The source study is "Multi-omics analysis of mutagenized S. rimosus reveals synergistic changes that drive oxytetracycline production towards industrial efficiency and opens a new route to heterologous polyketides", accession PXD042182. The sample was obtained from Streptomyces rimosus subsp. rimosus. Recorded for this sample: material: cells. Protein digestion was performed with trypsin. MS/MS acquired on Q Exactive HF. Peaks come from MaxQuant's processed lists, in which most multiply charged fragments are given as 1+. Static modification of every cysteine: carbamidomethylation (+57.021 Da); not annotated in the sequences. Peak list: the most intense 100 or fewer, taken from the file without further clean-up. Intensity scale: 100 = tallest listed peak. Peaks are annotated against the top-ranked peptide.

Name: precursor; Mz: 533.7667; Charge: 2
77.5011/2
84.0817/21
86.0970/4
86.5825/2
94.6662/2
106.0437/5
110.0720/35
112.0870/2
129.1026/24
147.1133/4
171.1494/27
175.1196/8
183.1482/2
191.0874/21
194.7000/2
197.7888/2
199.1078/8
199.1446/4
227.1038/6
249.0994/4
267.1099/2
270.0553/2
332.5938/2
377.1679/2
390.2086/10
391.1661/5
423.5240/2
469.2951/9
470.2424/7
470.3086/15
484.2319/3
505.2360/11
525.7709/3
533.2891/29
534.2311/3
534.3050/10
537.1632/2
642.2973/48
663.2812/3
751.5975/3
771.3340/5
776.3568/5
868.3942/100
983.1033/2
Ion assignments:
  110.0720 H immonium
  112.0870 R-NH3 immonium
  171.1494 a2
  175.1196 y1
  199.1078 internal PE-CO
  199.1446 b2
  227.1038 internal PE
  249.0994 internal EH-H2O
  267.1099 internal EH
  377.1679 y7-H2O²⁺
  390.2086 y4
  484.2319 y9²⁺
  505.2360 y5
  642.2973 y6
  771.3340 y7
  868.3942 y8
ID: VVPEHDGTGR 99%
Molecular formula: C44H71N15O16
Matched intensity: 59%
Bonds covered: 7 of 9
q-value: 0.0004
From protein: N-acetylmuramoyl-L-alanine amidase (SRIMR7_25030, A0ABY3Z628)
Precursor neutral mass: 1065.519 Da
Residues the ladder does not order: G7-G9